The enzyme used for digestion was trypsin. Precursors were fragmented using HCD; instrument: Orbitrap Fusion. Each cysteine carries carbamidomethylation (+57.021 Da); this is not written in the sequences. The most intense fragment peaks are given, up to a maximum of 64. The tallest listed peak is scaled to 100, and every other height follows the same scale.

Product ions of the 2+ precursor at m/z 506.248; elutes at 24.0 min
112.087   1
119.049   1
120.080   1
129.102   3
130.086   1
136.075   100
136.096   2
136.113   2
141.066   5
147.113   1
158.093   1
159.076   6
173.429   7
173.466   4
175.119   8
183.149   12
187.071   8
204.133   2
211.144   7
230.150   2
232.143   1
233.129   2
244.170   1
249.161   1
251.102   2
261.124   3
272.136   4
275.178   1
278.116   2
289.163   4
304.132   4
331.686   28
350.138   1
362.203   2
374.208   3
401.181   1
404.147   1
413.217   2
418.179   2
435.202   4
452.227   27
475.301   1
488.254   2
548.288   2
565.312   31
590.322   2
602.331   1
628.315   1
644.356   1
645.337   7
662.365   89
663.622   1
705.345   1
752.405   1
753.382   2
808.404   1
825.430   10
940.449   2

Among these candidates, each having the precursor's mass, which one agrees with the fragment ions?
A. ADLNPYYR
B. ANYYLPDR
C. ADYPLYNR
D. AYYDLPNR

ADYPLYNR, option C. b and y ions matched: 5 for A, 2 for B, 11 for C and 3 for D.

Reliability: confident
Ions assigned: 136.075 (immonium Y), 662.365 (y5), 565.312 (y4), 331.686 (y5 2+), 452.227 (y3), 183.149 (internal PL-CO), 825.430 (y6), 187.071 (b2), 175.119 (y1), 211.144 (internal PL), 645.337 (y5-NH3), 159.076 (a2), 289.163 (y2), 435.202 (y3-NH3), 272.136 (y2-NH3), 261.124 (internal YP), 374.208 (internal YPL), 233.129 (internal YP-CO), 278.116 (internal YN), 548.288 (y4-NH3), 940.449 (y7), 413.217 (y6 2+), 488.254 (internal PLYN), 350.138 (b3), 158.093 (y1-NH3), 112.087 (immonium R-NH3), 808.404 (y6-NH3)